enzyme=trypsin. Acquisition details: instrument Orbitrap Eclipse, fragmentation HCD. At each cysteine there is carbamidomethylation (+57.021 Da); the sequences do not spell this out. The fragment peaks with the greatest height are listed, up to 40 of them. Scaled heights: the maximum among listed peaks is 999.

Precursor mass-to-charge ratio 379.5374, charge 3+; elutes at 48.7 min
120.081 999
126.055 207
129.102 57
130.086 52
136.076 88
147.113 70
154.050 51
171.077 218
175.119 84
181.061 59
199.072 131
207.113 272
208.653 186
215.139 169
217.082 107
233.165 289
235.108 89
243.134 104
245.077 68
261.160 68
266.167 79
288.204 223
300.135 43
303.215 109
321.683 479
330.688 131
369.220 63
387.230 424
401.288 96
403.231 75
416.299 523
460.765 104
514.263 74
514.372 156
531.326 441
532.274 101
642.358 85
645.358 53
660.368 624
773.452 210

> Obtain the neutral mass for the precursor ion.
A neutral mass of 1135.590 Da follows from (m/z − 1.00728) × 3.

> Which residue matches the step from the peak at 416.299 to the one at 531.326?
The gap amounts to 115.027; the matching residue is aspartate (D) at residue mass 115.027.

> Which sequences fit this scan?
ESFLEDIRK (prob. 0.99)

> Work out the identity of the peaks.
- F immonium, 120.081
- y1-H2O+, 129.102
- y1-NH3+, 130.086
- y1+, 147.113
- b2-H2O+, 199.072
- int. SF-CO, 207.113
- y3++, 208.653
- int. LE-CO, 215.139
- b2+, 217.082
- int. FL-CO, 233.165
- int. SF, 235.108
- int. LE, 243.134
- int. ED, 245.077
- int. FL, 261.160
- y4++, 266.167
- y2+, 303.215
- y5-H2O++, 321.683
- y5++, 330.688
- y6++, 387.230
- y3+, 416.299
- y7++, 460.765
- int. EDIR, 514.263
- y4+, 531.326
- y5-H2O+, 642.358
- y5+, 660.368
- y6+, 773.452

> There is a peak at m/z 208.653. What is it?
At m/z 208.653: y3++, corresponding to the last 3 residues (IRK), charge 2+.

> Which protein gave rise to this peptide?
6-phosphogluconate dehydrogenase, decarboxylating (Pgd, A0A8C2LHM0), residues 317 to 325 (not unique: other genes encoding it, 1).